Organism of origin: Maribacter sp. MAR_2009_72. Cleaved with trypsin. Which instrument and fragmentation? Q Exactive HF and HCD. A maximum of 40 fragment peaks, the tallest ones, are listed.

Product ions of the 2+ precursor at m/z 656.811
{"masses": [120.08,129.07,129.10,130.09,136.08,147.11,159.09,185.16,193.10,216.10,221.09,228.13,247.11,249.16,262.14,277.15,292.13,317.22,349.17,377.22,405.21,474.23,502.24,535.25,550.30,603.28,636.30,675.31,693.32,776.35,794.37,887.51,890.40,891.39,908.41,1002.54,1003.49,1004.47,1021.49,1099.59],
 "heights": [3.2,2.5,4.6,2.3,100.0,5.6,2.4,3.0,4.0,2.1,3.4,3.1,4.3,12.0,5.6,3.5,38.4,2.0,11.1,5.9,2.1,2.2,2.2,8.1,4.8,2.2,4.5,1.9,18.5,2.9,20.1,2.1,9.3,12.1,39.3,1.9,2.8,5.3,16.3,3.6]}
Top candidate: AGYLNTGTWSDK
Conf.: 0.99
Modifications: none | Calculated monoisotopic mass: 1311.6095 Da | Cleavages seen: 10 of 11 | Residues whose order the peaks leave open: A1-G2
Assigned peaks:
129.07: b2+
129.10: y1-H2O+
130.09: y1-NH3+
136.08: imm Y
147.11: y1+
159.09: imm W
193.10: internal-GY-CO
216.10: internal-NT
221.09: internal-GY
228.13: internal-LN
249.16: internal-YL-CO
262.14: y2+
277.15: internal-YL
292.13: b3+
349.17: y3+
377.22: a4+
405.21: b4+
535.25: y4+
603.28: b6-NH3+
636.30: y5+
675.31: y6-H2O+
693.32: y6+
776.35: y7-H2O+
794.37: y7+
890.40: y8-H2O+
891.39: y8-NH3+
908.41: y8+
1003.49: y9-H2O+
1004.47: y9-NH3+
1021.49: y9+